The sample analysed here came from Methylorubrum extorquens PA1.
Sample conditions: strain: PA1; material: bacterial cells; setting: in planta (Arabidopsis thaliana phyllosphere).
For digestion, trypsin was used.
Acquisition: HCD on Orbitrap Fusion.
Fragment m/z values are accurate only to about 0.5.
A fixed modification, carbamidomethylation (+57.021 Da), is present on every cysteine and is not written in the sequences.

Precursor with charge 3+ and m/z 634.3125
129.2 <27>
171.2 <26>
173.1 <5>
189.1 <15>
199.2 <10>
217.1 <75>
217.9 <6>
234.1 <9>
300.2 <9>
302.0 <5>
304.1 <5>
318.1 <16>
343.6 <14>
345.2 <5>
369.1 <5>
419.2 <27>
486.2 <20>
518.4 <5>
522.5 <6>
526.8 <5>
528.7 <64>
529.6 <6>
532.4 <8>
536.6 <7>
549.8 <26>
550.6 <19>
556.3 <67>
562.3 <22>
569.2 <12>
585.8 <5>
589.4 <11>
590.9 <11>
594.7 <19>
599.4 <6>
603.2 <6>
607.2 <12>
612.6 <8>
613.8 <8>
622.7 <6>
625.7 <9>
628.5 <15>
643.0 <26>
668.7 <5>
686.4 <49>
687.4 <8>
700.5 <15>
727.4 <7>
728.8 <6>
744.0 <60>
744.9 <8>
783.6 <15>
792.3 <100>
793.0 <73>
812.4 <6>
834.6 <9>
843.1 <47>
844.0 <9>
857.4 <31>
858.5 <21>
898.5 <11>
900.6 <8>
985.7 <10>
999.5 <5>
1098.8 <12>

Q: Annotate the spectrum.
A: a2 = 189.1, b2 = 217.1, y2 = 234.1, b3-H2O = 300.2, b3 = 318.1, y7^2+ = 343.6, y3-NH3 = 345.2, y4 = 419.2, y16^3+ = 528.7, y5 = 532.4, y11^2+ = 549.8, y17^3+ = 562.3, y6 = 589.4, y12^2+ = 607.2, precursor-H2O^3+ = 628.5, y13^2+ = 643.0, y7 = 686.4, y7 iso1 = 687.4, y14^2+ = 700.5, y15^2+ = 744.0, y16^2+ = 792.3, b17^2+ = 834.6, y17^2+ = 843.1, y9 = 857.4, y9 iso1 = 858.5, y18^2+ = 900.6, y10 = 985.7

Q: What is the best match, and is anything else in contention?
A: TDTPSDADLKGNPGIGQSK
Confidence in the match: firm
Close rivals: none in contention

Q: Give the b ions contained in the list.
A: b2, b3 and b17.

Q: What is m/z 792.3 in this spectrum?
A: The ion y16^2+ accounts for m/z 792.3: the last 16 residues (PSDADLKGNPGIGQSK), charge 2+.